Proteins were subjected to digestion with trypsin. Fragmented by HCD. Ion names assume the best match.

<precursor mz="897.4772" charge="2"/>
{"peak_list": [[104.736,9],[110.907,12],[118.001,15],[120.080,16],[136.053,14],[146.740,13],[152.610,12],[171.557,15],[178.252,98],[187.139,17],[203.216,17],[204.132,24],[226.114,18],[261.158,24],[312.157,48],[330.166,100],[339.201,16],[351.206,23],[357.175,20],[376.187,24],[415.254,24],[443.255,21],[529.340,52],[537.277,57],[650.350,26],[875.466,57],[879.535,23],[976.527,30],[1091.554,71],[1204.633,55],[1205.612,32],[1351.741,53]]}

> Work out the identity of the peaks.
204.132	y2
351.206	y3
537.277	y4
875.466	y7
976.527	y8
1091.554	y9
1204.633	y10
330.166	b3
443.255	b4
312.157	b3-H2O
415.254	a4
261.158	int. LF
339.201	int. PQI
376.187	int. DLF
120.080	imm. F

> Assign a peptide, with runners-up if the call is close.
ITDLFLDTPQIWFGK [almost certain]

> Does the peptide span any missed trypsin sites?
It has none.